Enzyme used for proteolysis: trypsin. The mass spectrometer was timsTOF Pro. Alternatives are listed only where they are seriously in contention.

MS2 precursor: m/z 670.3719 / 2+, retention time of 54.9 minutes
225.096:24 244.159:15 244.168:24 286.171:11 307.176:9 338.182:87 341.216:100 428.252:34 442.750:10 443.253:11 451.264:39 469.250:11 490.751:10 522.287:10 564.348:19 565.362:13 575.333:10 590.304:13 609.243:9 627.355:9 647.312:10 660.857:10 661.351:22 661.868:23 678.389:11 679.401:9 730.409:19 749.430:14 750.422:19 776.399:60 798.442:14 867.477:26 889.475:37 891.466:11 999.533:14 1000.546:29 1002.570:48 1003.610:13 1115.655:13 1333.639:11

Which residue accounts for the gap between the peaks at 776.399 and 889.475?
With a residue mass of 113.084, leucine or isoleucine (L/I) matches the gap of 113.076.

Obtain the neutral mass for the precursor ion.
1338.729 Da; that is (m/z − 1.00728) times 2.

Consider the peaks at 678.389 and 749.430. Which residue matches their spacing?
gap=71.041; residue=alanine (A); residue mass=71.037

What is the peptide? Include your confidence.
SHLLLNAYSPPK - very strong

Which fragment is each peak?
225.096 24 b2
244.159 15 none
244.168 24 y2
286.171 11 none
307.176 9 none
338.182 87 b3
341.216 100 y3
428.252 34 y4
442.750 10 none
443.253 11 none
451.264 39 b4
469.250 11 none
490.751 10 none
522.287 10 none
564.348 19 b5
565.362 13 none
575.333 10 none
590.304 13 none
609.243 9 none
627.355 9 none
647.312 10 none
660.857 10 none
661.351 22 none
661.868 23 precursor-NH3²⁺
678.389 11 b6
679.401 9 none
730.409 19 none
749.430 14 b7
750.422 19 none
776.399 60 y7
798.442 14 none
867.477 26 none
889.475 37 y8
891.466 11 none
999.533 14 b9
1000.546 29 none
1002.570 48 y9
1003.610 13 none
1115.655 13 y10
1333.639 11 none

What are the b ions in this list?
b2, b3, b4, b5, b6, b7 and b9.

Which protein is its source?
Uncharacterized protein C8F11.08c (SPAC8F11.08c, Q9UT29), residues 177 to 188.

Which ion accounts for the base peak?
At m/z 341.216 the ion is y3, which denotes the last 3 residues (PPK), charge 1+.

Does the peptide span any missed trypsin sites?
Missed sites: 0.